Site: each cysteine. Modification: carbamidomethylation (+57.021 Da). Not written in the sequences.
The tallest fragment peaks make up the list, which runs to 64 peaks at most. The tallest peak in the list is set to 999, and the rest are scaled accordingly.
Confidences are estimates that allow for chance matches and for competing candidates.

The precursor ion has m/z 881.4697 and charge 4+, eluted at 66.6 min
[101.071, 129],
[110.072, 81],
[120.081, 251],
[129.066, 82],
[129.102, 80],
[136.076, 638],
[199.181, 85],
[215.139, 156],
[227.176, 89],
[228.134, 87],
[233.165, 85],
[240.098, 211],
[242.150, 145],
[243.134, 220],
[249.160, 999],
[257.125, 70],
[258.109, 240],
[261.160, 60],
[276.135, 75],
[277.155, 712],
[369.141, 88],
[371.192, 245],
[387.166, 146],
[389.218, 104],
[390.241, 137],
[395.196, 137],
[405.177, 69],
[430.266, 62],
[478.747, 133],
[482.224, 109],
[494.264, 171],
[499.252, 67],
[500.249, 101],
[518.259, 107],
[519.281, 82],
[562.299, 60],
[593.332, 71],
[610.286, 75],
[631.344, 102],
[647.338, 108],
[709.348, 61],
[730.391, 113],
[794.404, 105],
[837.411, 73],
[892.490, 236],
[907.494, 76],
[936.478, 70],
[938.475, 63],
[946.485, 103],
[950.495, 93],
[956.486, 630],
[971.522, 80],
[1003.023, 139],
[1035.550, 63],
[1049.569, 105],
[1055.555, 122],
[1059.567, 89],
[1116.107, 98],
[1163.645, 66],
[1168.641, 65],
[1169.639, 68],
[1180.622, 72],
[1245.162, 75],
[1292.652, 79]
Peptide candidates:
1) YILEQFLQQELLINITEHELVPEHVVM[+15.9949]TK - 0.99
Mods: oxidation on M27; Molecular formula: C161H256N38O48S; Monoisotopic mass: 3521.8480 Da; Bond coverage: 19 of 28; From protein: DNA-directed RNA polymerases I, II, and III subunit RPABC1 (POLR2E, P19388); Organism: Homo sapiens; Residues the ladder does not order: Y1-I2, N14-E19, P22-E23, M27-K29
Fragment annotation: 395.196 = y3 | 494.264 = y4 | 593.332 = y5 | 730.391 = y6 | 956.486 = y8 | 478.747 = y8^2 | 1055.555 = y9 | 1168.641 = y10 | 946.485 = y16^2 | 1003.023 = y17^2 | 1059.567 = y18^2 | 1116.107 = y19^2 | 1180.622 = y20^2 | 277.155 = b2 | 390.241 = b3 | 519.281 = b4 | 647.338 = b5 | 794.404 = b6 | 907.494 = b7 | 1035.550 = b8 | 1292.652 = b10 | 129.102 = y1-18 | 430.266 = y4-64 | 892.490 = y8-64 | 938.475 = y8-18 | 249.160 = a2 | 199.181 = internal IL-28 | 215.139 = internal IT | 227.176 = internal IL | 228.134 = internal IN | 233.165 = internal FL-28 | 240.098 = internal EQ-18 | 242.150 = internal LQ | 243.134 = internal LE | 257.125 = internal QQ | 258.109 = internal EQ | 261.160 = internal FL | 276.135 = internal QF | 371.192 = internal LEQ | 387.166 = internal EQF-18 | 389.218 = internal QFL | 405.177 = internal EQF | 499.252 = internal LQQE | 518.259 = internal LEQF | 562.299 = internal PEHVV | 101.071 = imm Q | 110.072 = imm H | 120.081 = imm F | 136.076 = imm Y | 1169.639 = y10 M+1

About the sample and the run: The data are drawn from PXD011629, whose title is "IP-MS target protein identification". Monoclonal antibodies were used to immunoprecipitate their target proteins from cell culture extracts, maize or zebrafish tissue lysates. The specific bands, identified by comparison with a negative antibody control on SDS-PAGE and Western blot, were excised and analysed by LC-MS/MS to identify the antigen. Recorded for this sample: material: SDS-PAGE gel band of immunoprecipitate; treatment: immunoprecipitation with monoclonal antibody; extract: antibody pull-down, in-gel digest. The digestion used trypsin. MS/MS fragmentation: HCD.